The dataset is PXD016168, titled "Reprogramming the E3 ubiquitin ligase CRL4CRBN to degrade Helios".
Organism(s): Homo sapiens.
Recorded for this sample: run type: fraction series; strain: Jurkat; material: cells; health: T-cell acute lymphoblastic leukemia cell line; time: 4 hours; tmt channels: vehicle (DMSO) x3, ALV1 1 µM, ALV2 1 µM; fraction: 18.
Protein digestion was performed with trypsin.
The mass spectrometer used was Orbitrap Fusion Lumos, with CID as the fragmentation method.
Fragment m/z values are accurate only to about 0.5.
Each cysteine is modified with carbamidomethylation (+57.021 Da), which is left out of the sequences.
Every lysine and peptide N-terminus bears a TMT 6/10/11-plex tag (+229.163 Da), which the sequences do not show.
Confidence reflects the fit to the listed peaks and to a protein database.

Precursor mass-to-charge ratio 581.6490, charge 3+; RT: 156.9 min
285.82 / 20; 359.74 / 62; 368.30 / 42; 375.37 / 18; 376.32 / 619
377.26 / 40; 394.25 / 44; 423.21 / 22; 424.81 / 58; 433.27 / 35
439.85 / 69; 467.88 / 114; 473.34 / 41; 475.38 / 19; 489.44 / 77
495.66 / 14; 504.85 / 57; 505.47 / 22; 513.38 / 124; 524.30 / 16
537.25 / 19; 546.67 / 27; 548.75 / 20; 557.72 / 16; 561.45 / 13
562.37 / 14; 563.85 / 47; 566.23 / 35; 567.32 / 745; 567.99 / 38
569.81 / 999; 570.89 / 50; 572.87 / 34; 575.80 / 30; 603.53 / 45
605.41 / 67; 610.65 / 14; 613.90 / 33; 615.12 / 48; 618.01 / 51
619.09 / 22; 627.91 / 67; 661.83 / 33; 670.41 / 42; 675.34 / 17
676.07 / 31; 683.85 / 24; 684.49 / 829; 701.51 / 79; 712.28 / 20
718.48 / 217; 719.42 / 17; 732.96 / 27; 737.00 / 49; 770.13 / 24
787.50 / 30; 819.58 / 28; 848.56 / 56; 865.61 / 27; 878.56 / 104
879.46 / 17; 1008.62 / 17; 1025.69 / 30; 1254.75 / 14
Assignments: y1 +K (376.32) | y2 +I (489.44) | y3 +N (603.53) | y5 +FD (865.61) | y5++ (433.27) | y7++ +IC (569.81) | b3 +NFN (605.41) | b5 +IC (878.56) | b5++ (439.85) | b8++ +FDN (627.91) | b9++ +I (684.49) | y5-NH3 (848.56) | b2-H2O (473.34) | y6++ or b6++ (513.38) | y4 or b4 (718.48) | y1 iso1 (377.26) | b5 iso1 (879.46)
Putative peptide: NFNICFDNIK, probability 0.98
Modifications: only the fixed ones
Formula: C73[13C]8H125N17[15N]2O21S
Calculated monoisotopic mass: 1741.9227 Da
Intensity explained: 60%
Bond coverage: 5 of 9
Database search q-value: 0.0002
Organism: Homo sapiens
Residues whose order the peaks leave open: N1-N3, I4-C5, F6-D7